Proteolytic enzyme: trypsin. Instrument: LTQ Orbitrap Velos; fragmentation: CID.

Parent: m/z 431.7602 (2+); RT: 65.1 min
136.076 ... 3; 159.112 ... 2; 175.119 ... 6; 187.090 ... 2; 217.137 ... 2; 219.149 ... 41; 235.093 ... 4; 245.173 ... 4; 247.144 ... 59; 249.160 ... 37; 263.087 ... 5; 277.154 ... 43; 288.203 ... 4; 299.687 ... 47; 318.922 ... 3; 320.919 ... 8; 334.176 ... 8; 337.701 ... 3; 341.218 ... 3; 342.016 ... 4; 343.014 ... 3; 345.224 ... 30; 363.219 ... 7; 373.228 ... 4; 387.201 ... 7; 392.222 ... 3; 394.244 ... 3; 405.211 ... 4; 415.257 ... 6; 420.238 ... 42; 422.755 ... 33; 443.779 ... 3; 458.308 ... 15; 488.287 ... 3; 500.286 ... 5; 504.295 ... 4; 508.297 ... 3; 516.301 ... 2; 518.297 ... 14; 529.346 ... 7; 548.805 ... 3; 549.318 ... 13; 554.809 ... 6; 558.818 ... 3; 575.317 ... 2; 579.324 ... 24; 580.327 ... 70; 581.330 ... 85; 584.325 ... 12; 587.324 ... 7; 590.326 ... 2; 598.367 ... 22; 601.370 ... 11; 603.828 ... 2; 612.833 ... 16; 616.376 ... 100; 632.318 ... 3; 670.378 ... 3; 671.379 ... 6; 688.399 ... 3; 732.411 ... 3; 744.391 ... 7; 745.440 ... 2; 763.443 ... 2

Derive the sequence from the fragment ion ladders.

The uncharged mass of the precursor at m/z 431.7602 (2+) is 861.506 Da.

y ladder, starting at 19.018 for water plus a proton, read from the C-terminus:
y1 175.119: +156.101 = R
y2 288.203: +113.084 = L/I
y3 345.224: +57.021 = G
y4 458.308: +113.084 = L/I
y5 529.346: +71.038 = A
y6 616.376: +87.030 = S
y7 763.443: +147.067 = F
Beyond the last y ion, up to the whole peptide (MH+): 99.07 = V

b series, reading in from the N-terminus, initial value a proton (1.007):
b2 247.144: +246.137 = possibly F + V
b3 334.176: +87.032 = S
b4 405.211: +71.035 = A
b5 518.297: +113.086 = L/I
b6 575.317: +57.020 = G
b7 688.399: +113.082 = L/I
(MH+ - H2O) less the final b ion: 156.10 = R

Spectrum assigned to VFSALGIR (calc. 861.507 Da). The mass differences alone cannot distinguish L from I.

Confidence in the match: very strong, 99%
Peaks accounted for: 175.119 (y(1)), 288.203 (y(2)), 345.224 (y(3)), 458.308 (y(4)), 529.346 (y(5)), 616.376 (y(6)), 763.443 (y(7)), 247.144 (b(2)), 334.176 (b(3)), 405.211 (b(4)), 518.297 (b(5)), 575.317 (b(6)), 688.399 (b(7)), 598.367 (y(6)-H2O), 299.687 (y(6)-H2O²⁺), 745.440 (y(7)-H2O), 387.201 (b(4)-H2O), 500.286 (b(5)-H2O), 219.149 (a(2)), 422.755 (p-H2O²⁺)